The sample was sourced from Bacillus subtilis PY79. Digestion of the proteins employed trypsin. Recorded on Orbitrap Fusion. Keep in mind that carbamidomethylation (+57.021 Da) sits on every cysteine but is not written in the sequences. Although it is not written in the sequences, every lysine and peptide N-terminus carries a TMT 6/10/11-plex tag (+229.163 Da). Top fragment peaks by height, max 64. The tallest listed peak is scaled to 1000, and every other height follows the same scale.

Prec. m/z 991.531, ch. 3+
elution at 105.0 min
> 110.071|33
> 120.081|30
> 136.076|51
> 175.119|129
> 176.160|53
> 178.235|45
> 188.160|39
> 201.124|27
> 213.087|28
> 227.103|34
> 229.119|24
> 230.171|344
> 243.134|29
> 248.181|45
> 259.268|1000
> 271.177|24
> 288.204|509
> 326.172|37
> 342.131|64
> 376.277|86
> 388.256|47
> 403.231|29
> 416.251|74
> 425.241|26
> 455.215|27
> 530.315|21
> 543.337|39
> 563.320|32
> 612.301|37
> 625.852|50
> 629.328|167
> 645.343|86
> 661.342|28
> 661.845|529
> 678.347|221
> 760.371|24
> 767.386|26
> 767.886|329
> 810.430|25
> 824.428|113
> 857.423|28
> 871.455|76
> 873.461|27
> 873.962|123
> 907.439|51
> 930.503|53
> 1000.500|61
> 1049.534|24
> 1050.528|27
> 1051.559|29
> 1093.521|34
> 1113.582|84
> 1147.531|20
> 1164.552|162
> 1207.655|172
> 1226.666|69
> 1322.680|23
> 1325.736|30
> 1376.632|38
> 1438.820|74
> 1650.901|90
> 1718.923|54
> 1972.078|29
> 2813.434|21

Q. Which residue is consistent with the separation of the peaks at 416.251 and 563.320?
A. The gap comes to 147.069. The residue that fits is phenylalanine (F), residue mass 147.068.

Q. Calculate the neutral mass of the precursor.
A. The value is 2971.571 Da, the product of (m/z − 1.00728) and 3.

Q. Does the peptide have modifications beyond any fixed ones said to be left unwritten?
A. Yes, specifically deamidation on N9.

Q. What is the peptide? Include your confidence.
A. WFDGKDDPN[Deamidated]LVILEIEPEDIR (prob. 0.98)

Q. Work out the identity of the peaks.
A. 661.845 = b_7++ | 288.204 = y_2 | 230.171 = cleaved tag | 767.886 = b_9++ | 678.347 = b_3 | 1207.655 = b_6 | 629.328 = y_5 | 175.119 = y_1 | 873.962 = b_11++ | 824.428 = b_10++ | 1650.901 = y_14 | 645.343 = int(DGKD) | 1113.582 = y_9 | 871.455 = y_7 | 1438.820 = y_12 | 416.251 = b_1 | 1226.666 = y_10 | 342.131 = int(PED) | 1000.500 = y_8 | 930.503 = b_12++ | 388.256 = a_1 | 612.301 = y_5-NH3 | 326.172 = int(PN[Deamidated]L) | 227.103 = int(EP) | 563.320 = b_2 | 1325.736 = y_11 | 120.081 = immonium F | 403.231 = y_3 | 1051.559 = b_14++ | 243.134 = int(LE) | 213.087 = int(DP) | 201.124 = int(N[Deamidated]L-CO) | 455.215 = int(PEDI) | 425.241 = int(PN[Deamidated]LV) | 271.177 = y_2-NH3 | 229.119 = int(N[Deamidated]L) | 1322.680 = b_7 | 530.315 = int(DGK)

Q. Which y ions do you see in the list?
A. y1, y2, y3, y5, y7, y8, y9, y10, y11, y12 and y14.

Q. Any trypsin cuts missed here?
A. 1 missed, following K5.